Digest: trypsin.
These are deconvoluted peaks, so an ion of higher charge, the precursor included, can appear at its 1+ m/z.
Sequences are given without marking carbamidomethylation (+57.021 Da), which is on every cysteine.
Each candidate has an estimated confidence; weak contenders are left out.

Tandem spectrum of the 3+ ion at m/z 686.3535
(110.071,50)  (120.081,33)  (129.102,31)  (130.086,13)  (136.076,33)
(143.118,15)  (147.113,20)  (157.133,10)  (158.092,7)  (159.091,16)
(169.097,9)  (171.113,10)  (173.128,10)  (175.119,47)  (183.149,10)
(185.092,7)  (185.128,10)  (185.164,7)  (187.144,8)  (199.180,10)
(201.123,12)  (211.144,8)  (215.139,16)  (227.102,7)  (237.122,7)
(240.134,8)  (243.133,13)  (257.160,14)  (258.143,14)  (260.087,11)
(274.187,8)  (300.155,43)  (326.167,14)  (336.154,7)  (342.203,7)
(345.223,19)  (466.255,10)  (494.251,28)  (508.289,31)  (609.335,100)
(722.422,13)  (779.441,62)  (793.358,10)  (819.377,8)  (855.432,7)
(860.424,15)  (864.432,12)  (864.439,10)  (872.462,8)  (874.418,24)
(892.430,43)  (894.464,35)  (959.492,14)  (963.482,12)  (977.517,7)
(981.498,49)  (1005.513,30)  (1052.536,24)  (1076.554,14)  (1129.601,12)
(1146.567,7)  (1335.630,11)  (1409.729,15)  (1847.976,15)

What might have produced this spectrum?
1) GWLHPDSVLASDGITYAVR 99%

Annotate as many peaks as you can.
immonium H 110.071, immonium Y 136.076, int(GI-CO) 143.118, int(LA-CO) 157.133, y1-NH3 158.092, immonium W 159.091, int(GI) 171.113, y1 175.119, int(LA) 185.128, int(IT-CO) 187.144, int(IT) 215.139, y2-NH3 257.160, int(SDG) 260.087, y2 274.187, int(TYA) 336.154, y3 345.223, a4 466.255, b4 494.251, y4 508.289, y5 609.335, y6 722.422, y7 779.441, b7 793.358, a8 864.432, b8-H2O 874.418, b8 892.430, y8 894.464, y9-H2O 963.482, a9 977.517, y9 981.498, b9 1005.513, y10 1052.536, b10 1076.554, b13 1335.630